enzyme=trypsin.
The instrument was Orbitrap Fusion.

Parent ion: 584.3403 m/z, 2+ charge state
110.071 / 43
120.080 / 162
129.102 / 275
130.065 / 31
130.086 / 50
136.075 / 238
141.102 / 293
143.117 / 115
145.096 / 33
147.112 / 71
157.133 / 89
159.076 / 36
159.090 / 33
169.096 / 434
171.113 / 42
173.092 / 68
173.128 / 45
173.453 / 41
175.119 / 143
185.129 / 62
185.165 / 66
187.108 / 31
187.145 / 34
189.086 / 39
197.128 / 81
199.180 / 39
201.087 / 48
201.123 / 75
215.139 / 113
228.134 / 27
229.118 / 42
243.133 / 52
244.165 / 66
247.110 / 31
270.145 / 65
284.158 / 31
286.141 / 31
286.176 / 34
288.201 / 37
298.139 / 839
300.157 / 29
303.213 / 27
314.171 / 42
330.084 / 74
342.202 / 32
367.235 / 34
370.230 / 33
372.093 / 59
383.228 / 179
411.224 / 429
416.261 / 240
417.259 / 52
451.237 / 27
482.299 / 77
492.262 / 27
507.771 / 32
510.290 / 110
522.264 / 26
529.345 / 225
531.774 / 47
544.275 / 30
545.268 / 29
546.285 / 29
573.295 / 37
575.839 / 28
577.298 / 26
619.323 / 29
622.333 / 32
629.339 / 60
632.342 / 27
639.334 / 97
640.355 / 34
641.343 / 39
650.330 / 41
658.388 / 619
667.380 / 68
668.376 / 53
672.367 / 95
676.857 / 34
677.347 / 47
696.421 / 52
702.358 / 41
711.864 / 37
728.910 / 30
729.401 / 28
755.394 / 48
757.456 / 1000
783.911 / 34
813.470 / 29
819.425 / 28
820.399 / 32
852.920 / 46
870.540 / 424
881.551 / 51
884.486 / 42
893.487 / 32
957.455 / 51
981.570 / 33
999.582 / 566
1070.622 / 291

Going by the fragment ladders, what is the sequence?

Charge 2+ and m/z 584.3403 put the neutral mass of the precursor at 1166.666 Da.

y series | from C-terminus | start H2O + H+ (19.018):
y1 175.119: +156.101 = R
y2 288.201: +113.082 = L/I
y? 416.261: +128.060 = a gap that fits Q, or A + G (order open)
y? 529.345: +113.084 = L/I
y? 658.388: +129.043 = E
y? 757.456: +99.068 = V
y? 870.540: +113.084 = L/I
y? 999.582: +129.042 = E
y? 1070.622: +71.040 = A
From the final y ion to the whole peptide (MH+): 97.05 = P

The b series is read from the N-terminus and starts from a proton (1.007):
b2 169.096: +168.089 = a gap that fits A + P (order open)
b3 298.139: +129.043 = E
b4 411.224: +113.085 = L/I
b5 510.290: +99.066 = V
b6 639.334: +129.044 = E

From these steps alone: PAELVEL[128.060 Da]LR. Each L may be isoleucine.

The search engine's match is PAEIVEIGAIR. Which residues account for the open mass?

The gap of 128.060 is GA, calculated 128.059.
Whole peptide: calculated 1166.666 Da, measured 1166.666.

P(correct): 99%
Annotation: 141.102 a(2), 143.117 IG-CO internal, 157.133 AI-CO internal, 169.096 b(2), 171.113 IG internal, 173.092 AE-CO internal, 175.119 y(1), 185.129 AI internal, 201.087 AE internal, 201.123 VE-CO internal, 215.139 EI-CO internal, 229.118 VE internal, 243.133 EI internal, 270.145 a(3), 288.201 y(2), 298.139 b(3), 300.157 EIG internal, 314.171 AEI internal, 342.202 EIV internal, 370.230 y(7)-H2O++, 383.228 a(4), 411.224 b(4), 416.261 y(4), 482.299 a(5), 510.290 b(5), 529.345 y(5), 639.334 b(6), 658.388 y(6), 757.456 y(7), 870.540 y(8), 981.570 y(9)-H2O, 999.582 y(9), 1070.622 y(10)